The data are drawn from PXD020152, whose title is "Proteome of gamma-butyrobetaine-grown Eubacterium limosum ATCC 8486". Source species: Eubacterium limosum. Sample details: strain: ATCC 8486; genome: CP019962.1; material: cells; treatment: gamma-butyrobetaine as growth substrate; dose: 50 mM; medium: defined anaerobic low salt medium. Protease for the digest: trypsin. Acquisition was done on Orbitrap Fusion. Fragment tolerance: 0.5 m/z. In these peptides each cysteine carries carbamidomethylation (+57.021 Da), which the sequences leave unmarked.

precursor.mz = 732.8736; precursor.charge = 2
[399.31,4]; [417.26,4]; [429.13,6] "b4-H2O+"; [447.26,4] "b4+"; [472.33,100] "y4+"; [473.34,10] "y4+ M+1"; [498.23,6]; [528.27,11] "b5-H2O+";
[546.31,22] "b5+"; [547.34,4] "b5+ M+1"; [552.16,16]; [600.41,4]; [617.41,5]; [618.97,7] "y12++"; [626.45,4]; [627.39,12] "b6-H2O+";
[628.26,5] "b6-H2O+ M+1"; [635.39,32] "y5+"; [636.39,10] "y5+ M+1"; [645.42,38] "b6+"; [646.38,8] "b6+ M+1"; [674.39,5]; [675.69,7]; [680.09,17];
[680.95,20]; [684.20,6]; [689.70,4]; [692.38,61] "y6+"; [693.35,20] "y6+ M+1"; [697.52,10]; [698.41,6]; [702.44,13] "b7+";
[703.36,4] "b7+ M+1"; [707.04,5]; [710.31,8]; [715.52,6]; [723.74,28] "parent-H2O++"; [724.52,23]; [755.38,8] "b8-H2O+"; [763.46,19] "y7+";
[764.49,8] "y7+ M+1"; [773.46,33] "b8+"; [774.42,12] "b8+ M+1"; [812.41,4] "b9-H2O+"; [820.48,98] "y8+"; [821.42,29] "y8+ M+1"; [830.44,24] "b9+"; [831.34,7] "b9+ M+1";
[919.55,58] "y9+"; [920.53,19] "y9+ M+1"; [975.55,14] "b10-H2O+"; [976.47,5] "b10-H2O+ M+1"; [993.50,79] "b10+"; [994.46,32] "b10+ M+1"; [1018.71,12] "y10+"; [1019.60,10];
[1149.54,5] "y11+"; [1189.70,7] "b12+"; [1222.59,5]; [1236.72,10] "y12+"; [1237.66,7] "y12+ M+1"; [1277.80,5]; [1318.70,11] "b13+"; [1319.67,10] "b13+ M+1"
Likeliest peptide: VESMVVGAGYPVEK (confidence 0.99)
Modified residues: none; Chemical formula: C65H105N15O21S; Mass error: -0.3 ppm; Bonds covered: 11 of 13; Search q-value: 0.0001; Residues whose order the peaks leave open: V1-E2, P11-V12